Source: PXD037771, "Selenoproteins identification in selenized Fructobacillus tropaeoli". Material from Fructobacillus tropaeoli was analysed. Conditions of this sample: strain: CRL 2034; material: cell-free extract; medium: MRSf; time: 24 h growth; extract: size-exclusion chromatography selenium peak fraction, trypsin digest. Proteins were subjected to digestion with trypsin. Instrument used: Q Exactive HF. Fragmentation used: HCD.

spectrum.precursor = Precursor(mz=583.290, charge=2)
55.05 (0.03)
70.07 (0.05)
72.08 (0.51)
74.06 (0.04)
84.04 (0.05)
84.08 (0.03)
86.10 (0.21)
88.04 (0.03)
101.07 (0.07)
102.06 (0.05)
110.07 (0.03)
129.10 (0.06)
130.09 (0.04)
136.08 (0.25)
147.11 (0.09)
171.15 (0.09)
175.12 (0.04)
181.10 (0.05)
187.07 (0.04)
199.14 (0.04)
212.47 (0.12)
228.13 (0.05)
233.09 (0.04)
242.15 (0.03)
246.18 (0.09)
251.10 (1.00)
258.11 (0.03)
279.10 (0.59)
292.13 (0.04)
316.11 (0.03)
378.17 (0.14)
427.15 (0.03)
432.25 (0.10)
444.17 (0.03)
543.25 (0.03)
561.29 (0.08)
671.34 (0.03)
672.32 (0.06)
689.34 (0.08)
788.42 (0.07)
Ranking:
#1 DYVVQEGEVK [0.99]
Mods: none; Molecular formula: C51H80N12O19; Calculated monoisotopic mass: 1164.5663 Da; Intensity explained: 84%; Order not shown by the fragments: D1-Y2, G7-E8
Interpreted peaks:
- 147.11: y1 +K
- 246.18: y2 +V
- 432.25: y4 +GE
- 561.29: y5 +E
- 689.34: y6 +Q
- 788.42: y7 +V
- 279.10: b2 +DY
- 378.17: b3 +V
- 129.10: y1-H2O
- 130.09: y1-NH3
- 671.34: y6-H2O
- 672.32: y6-NH3
- 88.04: a1
- 251.10: a2
- 171.15: int(VV-CO)
- 187.07: int(EG)
- 199.14: int(VV)
- 228.13: int(VQ)
- 258.11: int(QE)
- 316.11: int(EGE)
- 444.17: int(QEGE)
- 72.08: immonium V
- 84.04: immonium E-H2O
- 84.08: immonium K-NH3
- 101.07: immonium Q
- 102.06: immonium E
- 136.08: immonium Y